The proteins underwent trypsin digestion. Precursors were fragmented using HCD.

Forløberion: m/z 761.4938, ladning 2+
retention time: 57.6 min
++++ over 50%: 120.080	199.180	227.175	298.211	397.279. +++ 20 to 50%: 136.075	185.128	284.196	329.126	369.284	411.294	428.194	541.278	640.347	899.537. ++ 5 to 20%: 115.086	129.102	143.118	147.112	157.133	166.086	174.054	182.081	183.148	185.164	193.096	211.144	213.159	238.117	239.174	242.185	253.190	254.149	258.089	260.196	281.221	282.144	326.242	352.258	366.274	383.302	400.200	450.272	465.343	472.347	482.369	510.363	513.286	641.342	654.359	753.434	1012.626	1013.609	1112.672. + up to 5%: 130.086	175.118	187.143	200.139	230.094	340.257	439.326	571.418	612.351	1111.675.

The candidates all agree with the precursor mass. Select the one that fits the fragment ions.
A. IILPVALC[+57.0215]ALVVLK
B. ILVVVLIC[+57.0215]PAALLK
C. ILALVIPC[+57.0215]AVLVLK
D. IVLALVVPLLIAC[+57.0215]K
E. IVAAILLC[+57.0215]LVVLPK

The answer is C, ILALVIPC[+57.0215]AVLVLK.

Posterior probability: 99%
Ion assignments: 298.211 b_3; 227.175 b_2; 199.180 a_2; 397.279 internal-LALV; 284.196 internal-ALV; 899.537 y_8; 428.194 internal-PC[+57.0215]AV; 541.278 internal-PC[+57.0215]AVL; 329.126 internal-PC[+57.0215]A; 640.347 internal-PC[+57.0215]AVLV; 411.294 b_4; 326.242 internal-LVI; 383.302 a_4; 129.102 y_1-H2O; 510.363 b_5; 1012.626 y_9; 450.272 y_8 2+; 482.369 a_5; 472.347 y_4; 147.112 y_1; 260.196 y_2; 242.185 y_2-H2O; 130.086 y_1-NH3; 571.418 y_5